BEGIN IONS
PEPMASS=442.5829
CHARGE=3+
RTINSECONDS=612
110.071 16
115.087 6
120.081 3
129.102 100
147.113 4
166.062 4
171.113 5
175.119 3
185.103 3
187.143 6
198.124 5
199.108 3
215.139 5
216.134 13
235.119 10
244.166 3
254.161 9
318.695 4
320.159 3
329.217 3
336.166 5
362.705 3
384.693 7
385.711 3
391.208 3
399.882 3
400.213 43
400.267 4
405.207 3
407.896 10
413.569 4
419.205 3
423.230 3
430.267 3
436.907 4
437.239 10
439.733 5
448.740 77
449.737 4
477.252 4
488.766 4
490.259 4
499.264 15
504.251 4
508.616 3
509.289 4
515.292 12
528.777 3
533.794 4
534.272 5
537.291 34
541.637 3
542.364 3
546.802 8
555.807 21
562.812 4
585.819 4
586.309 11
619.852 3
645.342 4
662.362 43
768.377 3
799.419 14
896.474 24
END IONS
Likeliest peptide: SKITPHFDRPK [98%]
Modified residues: none | Chemical formula: C60H96N18O16 | Calculated monoisotopic mass: 1324.7252 Da | Intensity explained: 74% | Bond coverage: 10 of 10 | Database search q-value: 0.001 | Protein match: RNA methyltransferase, TrmA family (Amuc_0850, B2UQE8) | Species: Akkermansia muciniphila | Neutral mass: 1324.727 Da
Assignments:
ion	m/z
imm(H)	110.071
imm(F)	120.081
y_1-H2O	129.102
y_1	147.113
internal-IT-CO	187.143
b_2-H2O	198.124
b_2-NH3	199.108
internal-IT	215.139
b_2	216.134
internal-PH	235.119
y_2	244.166
internal-RP	254.161
b_3	329.217
internal-TPH	336.166
y_6-H2O++	391.208
y_6++	400.213
y_3	400.267
y_10+++	413.569
internal-FDR	419.205
b_4	430.267
precursor-NH3+++	436.907
y_7-H2O++	439.733
y_7++	448.740
y_8-H2O++	490.259
y_8++	499.264
y_4	515.292
y_9-H2O++	546.802
y_9++	555.807
y_10++	619.852
y_5-NH3	645.342
y_5	662.362
y_6	799.419
y_7	896.474

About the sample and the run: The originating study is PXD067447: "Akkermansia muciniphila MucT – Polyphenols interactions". The biological source of the sample is Akkermansia muciniphila ATCC BAA-835. The study examines how the gut bacterium Akkermansia muciniphila MucT adapts at the proteome level to dietary proanthocyanidins, with attention to iron acquisition and xenosiderophore uptake. Cultures were grown in basal medium with cranberry PACs, grape skin PACs, urolithin A or a vehicle control, in triplicate, and harvested after 12 and 21 hours. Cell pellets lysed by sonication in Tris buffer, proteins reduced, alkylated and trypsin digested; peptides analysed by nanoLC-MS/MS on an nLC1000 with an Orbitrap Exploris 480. Digested with trypsin. For these measurements the instrument was Orbitrap Exploris 480 and fragmentation was done by HCD.